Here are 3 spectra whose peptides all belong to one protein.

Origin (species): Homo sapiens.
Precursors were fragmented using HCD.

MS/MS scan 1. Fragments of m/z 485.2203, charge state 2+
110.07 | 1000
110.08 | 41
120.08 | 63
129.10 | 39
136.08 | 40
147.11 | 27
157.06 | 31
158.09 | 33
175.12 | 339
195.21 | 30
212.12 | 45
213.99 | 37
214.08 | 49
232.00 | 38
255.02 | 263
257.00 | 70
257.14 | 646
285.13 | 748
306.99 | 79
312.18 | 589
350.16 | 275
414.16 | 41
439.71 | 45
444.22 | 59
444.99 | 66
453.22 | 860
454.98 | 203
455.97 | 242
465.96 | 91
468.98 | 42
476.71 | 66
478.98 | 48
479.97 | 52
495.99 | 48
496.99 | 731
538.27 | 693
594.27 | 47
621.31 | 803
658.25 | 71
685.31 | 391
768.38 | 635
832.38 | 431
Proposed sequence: HFM[+15.9949]PEHR
P(correct): 0.99
Fragment ions:
110.07 | 1000 "immonium H"
110.08 | 41 "n/a"
120.08 | 63 "immonium F"
129.10 | 39 "n/a"
136.08 | 40 "n/a"
147.11 | 27 "n/a"
157.06 | 31 "n/a"
158.09 | 33 "y_1-NH3"
175.12 | 339 "y_1"
195.21 | 30 "n/a"
212.12 | 45 "n/a"
213.99 | 37 "n/a"
214.08 | 49 "n/a"
232.00 | 38 "n/a"
255.02 | 263 "n/a"
257.00 | 70 "n/a"
257.14 | 646 "a_2"
285.13 | 748 "b_2"
306.99 | 79 "n/a"
312.18 | 589 "y_2"
350.16 | 275 "n/a"
414.16 | 41 "b_3-H2O"
439.71 | 45 "n/a"
444.22 | 59 "n/a"
444.99 | 66 "n/a"
453.22 | 860 "prec-CH4SO++"
454.98 | 203 "n/a"
455.97 | 242 "n/a"
465.96 | 91 "n/a"
468.98 | 42 "n/a"
476.71 | 66 "n/a"
478.98 | 48 "n/a"
479.97 | 52 "n/a"
495.99 | 48 "n/a"
496.99 | 731 "n/a"
538.27 | 693 "y_4"
594.27 | 47 "b_5-CH4SO"
621.31 | 803 "y_5-CH4SO"
658.25 | 71 "n/a"
685.31 | 391 "y_5"
768.38 | 635 "y_6-CH4SO"
832.38 | 431 "y_6"

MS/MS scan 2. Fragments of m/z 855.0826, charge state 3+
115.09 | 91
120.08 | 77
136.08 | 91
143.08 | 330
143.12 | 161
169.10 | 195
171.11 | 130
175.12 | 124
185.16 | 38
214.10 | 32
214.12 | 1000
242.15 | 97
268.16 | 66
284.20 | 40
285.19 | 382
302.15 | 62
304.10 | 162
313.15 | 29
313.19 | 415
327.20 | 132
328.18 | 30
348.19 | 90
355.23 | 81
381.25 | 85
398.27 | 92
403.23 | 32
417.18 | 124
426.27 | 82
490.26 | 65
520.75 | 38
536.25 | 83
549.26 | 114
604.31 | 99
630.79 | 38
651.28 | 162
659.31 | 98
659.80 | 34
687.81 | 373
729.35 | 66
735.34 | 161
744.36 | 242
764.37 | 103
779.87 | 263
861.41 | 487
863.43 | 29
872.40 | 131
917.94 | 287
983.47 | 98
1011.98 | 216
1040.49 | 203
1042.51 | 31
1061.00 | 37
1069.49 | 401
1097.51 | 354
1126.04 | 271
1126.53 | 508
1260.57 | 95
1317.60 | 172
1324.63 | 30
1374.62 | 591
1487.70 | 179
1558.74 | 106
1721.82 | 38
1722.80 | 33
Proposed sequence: AAAVLDGMIYAIGGYGPAHMNSVER
P(correct): 0.99
Fragment ions:
115.09 | 91 "a_2"
120.08 | 77 "n/a"
136.08 | 91 "immonium Y"
143.08 | 330 "b_2"
143.12 | 161 "int. AV-CO"
169.10 | 195 "int. PA"
171.11 | 130 "int. AV"
175.12 | 124 "y_1"
185.16 | 38 "n/a"
214.10 | 32 "n/a"
214.12 | 1000 "b_3"
242.15 | 97 "int. AAV"
268.16 | 66 "n/a"
284.20 | 40 "int. AVL"
285.19 | 382 "a_4"
302.15 | 62 "int. GMI"
304.10 | 162 "int. DGM"
313.15 | 29 "n/a"
313.19 | 415 "b_4"
327.20 | 132 "n/a"
328.18 | 30 "int. VLD"
348.19 | 90 "int. IYA"
355.23 | 81 "int. AAVL"
381.25 | 85 "n/a"
398.27 | 92 "a_5"
403.23 | 32 "y_3"
417.18 | 124 "int. LDGM"
426.27 | 82 "b_5"
490.26 | 65 "y_4"
520.75 | 38 "y_9++"
536.25 | 83 "n/a"
549.26 | 114 "y_10++"
604.31 | 99 "y_5"
630.79 | 38 "y_11++"
651.28 | 162 "n/a"
659.31 | 98 "y_12++"
659.80 | 34 "n/a"
687.81 | 373 "y_13++"
729.35 | 66 "b_8"
735.34 | 161 "y_6"
744.36 | 242 "y_14++"
764.37 | 103 "n/a"
779.87 | 263 "y_15++"
861.41 | 487 "y_16++"
863.43 | 29 "n/a"
872.40 | 131 "y_7"
917.94 | 287 "y_17++"
983.47 | 98 "y_18++"
1011.98 | 216 "y_19++"
1040.49 | 203 "y_9"
1042.51 | 31 "n/a"
1061.00 | 37 "n/a"
1069.49 | 401 "y_20++"
1097.51 | 354 "y_10"
1126.04 | 271 "y_21++"
1126.53 | 508 "y_21++ isotope"
1260.57 | 95 "y_11"
1317.60 | 172 "y_12"
1324.63 | 30 "n/a"
1374.62 | 591 "y_13"
1487.70 | 179 "y_14"
1558.74 | 106 "y_15"
1721.82 | 38 "y_16"
1722.80 | 33 "n/a"

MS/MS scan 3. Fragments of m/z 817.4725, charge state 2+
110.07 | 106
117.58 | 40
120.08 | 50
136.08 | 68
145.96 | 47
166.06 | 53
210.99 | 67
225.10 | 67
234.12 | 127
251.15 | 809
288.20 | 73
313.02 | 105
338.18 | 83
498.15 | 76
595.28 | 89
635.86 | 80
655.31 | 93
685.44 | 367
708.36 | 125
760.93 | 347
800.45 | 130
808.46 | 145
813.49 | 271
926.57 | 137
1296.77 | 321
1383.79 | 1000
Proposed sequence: LHSEQLLQGLNLLR
P(correct): 0.99
Fragment ions:
110.07 | 106 "immonium H"
117.58 | 40 "n/a"
120.08 | 50 "n/a"
136.08 | 68 "n/a"
145.96 | 47 "n/a"
166.06 | 53 "n/a"
210.99 | 67 "n/a"
225.10 | 67 "int. HS"
234.12 | 127 "n/a"
251.15 | 809 "b_2"
288.20 | 73 "y_2"
313.02 | 105 "n/a"
338.18 | 83 "b_3"
498.15 | 76 "n/a"
595.28 | 89 "b_5"
635.86 | 80 "n/a"
655.31 | 93 "n/a"
685.44 | 367 "y_6"
708.36 | 125 "b_6"
760.93 | 347 "y_13++"
800.45 | 130 "n/a"
808.46 | 145 "prec-H2O++"
813.49 | 271 "y_7"
926.57 | 137 "y_8"
1296.77 | 321 "y_11"
1383.79 | 1000 "y_12"

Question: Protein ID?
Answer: Kelch-like protein 28 (KLHL28, Q9NXS3).

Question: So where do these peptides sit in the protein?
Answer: LHSEQLLQGLNLLR (16-29), HFMPEHR (261-267), AAAVLDGMIYAIGGYGPAHMNSVER (427-451).

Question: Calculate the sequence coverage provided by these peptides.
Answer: The peptides include 46 of the 571 residues of the protein (8%).